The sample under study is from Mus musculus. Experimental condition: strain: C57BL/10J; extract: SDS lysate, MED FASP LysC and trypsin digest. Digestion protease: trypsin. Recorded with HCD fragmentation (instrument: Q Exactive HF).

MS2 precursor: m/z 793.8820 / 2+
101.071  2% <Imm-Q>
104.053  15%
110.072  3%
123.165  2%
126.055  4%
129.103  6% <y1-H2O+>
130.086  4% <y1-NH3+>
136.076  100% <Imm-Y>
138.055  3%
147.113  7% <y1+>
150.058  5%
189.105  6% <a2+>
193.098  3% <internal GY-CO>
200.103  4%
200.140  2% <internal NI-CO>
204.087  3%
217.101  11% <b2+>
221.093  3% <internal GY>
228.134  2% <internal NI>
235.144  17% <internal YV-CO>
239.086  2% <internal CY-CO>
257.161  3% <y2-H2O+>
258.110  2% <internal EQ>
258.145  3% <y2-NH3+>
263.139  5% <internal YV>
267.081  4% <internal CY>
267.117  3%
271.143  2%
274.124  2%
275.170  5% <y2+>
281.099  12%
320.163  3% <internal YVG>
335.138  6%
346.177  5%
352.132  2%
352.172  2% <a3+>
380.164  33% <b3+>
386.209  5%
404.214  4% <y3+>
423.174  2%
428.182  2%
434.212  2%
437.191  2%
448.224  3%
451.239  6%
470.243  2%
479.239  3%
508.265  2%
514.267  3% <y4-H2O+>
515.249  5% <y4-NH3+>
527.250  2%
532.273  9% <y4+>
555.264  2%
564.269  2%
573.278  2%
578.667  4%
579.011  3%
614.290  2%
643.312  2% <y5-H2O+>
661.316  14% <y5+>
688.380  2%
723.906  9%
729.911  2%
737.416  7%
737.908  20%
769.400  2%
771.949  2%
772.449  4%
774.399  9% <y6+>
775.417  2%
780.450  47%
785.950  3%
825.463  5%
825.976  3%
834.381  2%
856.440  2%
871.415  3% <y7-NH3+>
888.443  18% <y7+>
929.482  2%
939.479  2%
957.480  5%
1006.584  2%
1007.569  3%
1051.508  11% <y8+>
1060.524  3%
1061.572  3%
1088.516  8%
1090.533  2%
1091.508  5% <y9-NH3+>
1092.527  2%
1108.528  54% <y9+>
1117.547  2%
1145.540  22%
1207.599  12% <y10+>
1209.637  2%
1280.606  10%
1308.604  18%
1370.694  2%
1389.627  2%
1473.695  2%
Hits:
- LCYVGYNIEQEQK - 99%
Modifications: none; Theoretical neutral mass: 1585.7446 Da; Precursor mass error: +3.0 ppm; Cleavages seen: 11 of 12; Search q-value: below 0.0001; Neutral mass: 1585.749 Da